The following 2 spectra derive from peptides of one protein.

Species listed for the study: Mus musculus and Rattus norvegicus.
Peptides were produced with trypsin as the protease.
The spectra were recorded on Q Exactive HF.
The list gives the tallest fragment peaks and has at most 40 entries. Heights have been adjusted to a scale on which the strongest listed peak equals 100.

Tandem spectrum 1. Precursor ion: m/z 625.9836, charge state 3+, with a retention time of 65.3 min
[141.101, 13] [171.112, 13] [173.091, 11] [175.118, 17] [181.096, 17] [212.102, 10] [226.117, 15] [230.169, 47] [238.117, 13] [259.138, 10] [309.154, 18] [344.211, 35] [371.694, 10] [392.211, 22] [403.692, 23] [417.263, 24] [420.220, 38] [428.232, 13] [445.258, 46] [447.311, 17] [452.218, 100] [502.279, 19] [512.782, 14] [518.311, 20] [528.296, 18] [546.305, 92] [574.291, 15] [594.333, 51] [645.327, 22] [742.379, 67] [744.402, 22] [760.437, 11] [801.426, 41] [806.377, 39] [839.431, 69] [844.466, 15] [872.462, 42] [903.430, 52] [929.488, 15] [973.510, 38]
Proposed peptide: (+229.16)-NTTPTGATPPAGM(+15.99)ASTR (very strong)
Fragment assignments: 175.118 -> y1; 806.377 -> y8; 403.692 -> y8++; 903.430 -> y9; 452.218 -> y9++; 344.211 -> b1; 445.258 -> b2; 546.305 -> b3; 744.402 -> b5; 801.426 -> b6; 872.462 -> b7; 973.510 -> b8; 259.138 -> y2-NH3; 574.291 -> y6-CH4SO; 645.327 -> y7-CH4SO; 742.379 -> y8-CH4SO; 371.694 -> y8-CH4SO++; 839.431 -> y9-CH4SO; 420.220 -> y9-CH4SO++; 428.232 -> b2-NH3; 528.296 -> b3-H2O; 417.263 -> a2; 518.311 -> a3; 844.466 -> a7; 173.091 -> int. AT; 226.117 -> int. PAG; 230.169 -> intact tag

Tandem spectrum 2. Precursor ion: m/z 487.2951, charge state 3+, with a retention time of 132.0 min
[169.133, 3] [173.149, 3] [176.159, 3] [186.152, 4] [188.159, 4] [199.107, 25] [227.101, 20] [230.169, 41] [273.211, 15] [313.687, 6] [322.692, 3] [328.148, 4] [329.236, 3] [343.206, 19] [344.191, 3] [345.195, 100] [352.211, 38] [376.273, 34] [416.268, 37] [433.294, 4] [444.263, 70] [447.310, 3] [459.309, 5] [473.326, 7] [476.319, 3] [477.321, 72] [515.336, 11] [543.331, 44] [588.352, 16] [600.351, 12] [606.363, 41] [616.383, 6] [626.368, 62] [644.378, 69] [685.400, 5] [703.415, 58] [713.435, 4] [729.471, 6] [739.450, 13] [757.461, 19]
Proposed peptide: (+229.16)-DVVTLPETK(+229.16) (very strong)
Fragment assignments: 376.273 -> y1; 477.321 -> y2; 606.363 -> y3; 703.415 -> y4; 352.211 -> y4++; 345.195 -> b1; 444.263 -> b2; 543.331 -> b3; 644.378 -> b4; 757.461 -> b5; 459.309 -> y2-H2O; 588.352 -> y3-H2O; 685.400 -> y4-H2O; 343.206 -> y4-H2O++; 626.368 -> b4-H2O; 739.450 -> b5-H2O; 416.268 -> a2; 515.336 -> a3; 616.383 -> a4; 729.471 -> a5; 199.107 -> int. PE-CO; 227.101 -> int. PE; 328.148 -> int. PET; 230.169 -> intact tag

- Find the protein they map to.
  Microtubule-associated protein 4 (Map4, Q5M7W5, Rattus norvegicus).

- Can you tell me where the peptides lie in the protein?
  DVVTLPETK (490-498), NTTPTGATPPAGMASTR (846-862).

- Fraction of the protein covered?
  Coverage by residue: 26 of 1057 (2%).